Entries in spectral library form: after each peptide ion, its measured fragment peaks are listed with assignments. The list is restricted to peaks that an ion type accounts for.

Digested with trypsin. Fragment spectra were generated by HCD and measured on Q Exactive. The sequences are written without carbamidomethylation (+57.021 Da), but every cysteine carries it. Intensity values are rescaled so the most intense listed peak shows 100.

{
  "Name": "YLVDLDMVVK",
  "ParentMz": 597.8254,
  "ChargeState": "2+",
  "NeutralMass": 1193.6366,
  "mz_array": [918.500, 819.434, 704.398, 604.324, 591.316, 475.187, 277.155, 249.160, 246.181, 147.113, 136.076, 130.087, 129.103, 104.053],
  "intensity_array": [40, 29, 10, 6, 7, 8, 34, 76, 9, 13, 100, 12, 10, 13],
  "ion": ["y8", "y7", "y6", "b5", "y5", "DLDM internal", "b2", "a2", "y2", "y1", "Y immonium", "y1-NH3", "y1-H2O", "M immonium"]
}
Estimated confidence: almost certain

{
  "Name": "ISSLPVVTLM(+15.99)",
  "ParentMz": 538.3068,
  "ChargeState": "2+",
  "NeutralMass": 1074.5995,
  "mz_array": [675.374, 510.332, 479.253, 397.245, 383.229, 380.185, 296.197, 288.156, 279.138, 270.145, 215.139, 201.124, 183.113, 173.129, 166.053, 102.056],
  "intensity_array": [17, 6, 8, 16, 7, 18, 24, 9, 33, 36, 11, 17, 9, 18, 100, 6],
  "ion": ["y6", "PVVTL internal", "y4", "SLPV internal", "b4-H2O", "y3", "PVV internal", "b3", "y2", "b3-H2O", "y2-CH4SO", "b2", "b2-H2O", "a2", "y1", "y1-CH4SO"]
}
Estimated confidence: almost certain